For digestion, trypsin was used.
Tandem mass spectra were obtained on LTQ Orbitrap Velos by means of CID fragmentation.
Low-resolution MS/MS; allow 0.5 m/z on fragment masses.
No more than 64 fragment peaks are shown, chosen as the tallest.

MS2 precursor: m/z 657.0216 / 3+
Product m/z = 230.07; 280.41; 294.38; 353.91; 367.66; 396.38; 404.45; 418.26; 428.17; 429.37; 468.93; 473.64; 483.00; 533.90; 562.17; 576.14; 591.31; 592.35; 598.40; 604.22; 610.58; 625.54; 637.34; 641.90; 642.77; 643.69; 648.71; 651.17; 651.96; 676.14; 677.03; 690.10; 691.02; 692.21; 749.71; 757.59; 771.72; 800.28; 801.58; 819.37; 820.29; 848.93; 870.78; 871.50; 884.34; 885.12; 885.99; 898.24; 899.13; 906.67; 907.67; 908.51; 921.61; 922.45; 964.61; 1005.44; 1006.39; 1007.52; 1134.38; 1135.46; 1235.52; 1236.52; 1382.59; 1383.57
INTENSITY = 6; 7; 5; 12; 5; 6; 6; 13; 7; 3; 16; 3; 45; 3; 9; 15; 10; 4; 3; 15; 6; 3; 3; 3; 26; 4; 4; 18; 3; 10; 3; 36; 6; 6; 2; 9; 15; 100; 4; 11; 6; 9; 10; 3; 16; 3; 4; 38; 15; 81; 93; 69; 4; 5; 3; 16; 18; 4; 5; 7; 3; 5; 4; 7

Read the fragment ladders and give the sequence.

The uncharged mass of the precursor at m/z 657.0216 (3+) is 1968.043 Da.

Take water plus a proton (19.018) as the start and read the y series from the C-terminus:
y ion 428.17: +409.15 = residues left unassigned
y ion 591.31: +163.14 = Y
y ion 819.37: +228.06 = C(+125.05)
y ion 1005.44: +186.07 = W
y ion 1134.38: +128.94 = E
y ion 1235.52: +101.14 = T
y ion 1382.59: +147.07 = F
MH+ exceeds the last y ion by 586.46, corresponding to K(+229.16) with the terminal +229.16

Together the steps give (tmt)-K(tmt)FTEWC(nem)Y[409.15 Da], with each open stretch written as its mass.

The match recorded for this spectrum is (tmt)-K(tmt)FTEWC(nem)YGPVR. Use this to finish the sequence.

409.15: GPVR, 409.244 by calculation
The peptide's calculated mass is 1968.033 Da.

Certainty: very high, 99%
Fragment annotation:
* 294.38 = b1++
* 418.26 = b3++
* 428.17 = y4
* 483.00 = b4++
* 576.14 = b5++
* 591.31 = y5
* 592.35 = y5 iso1
* 651.17 = parent-H2O+++
* 690.10 = b6++
* 771.72 = b7++
* 800.28 = b8++
* 819.37 = y6
* 820.29 = y6 iso1
* 848.93 = b9++
* 898.24 = b10++
* 964.61 = b4
* 1005.44 = y7
* 1134.38 = y8
* 1235.52 = y9
* 1382.59 = y10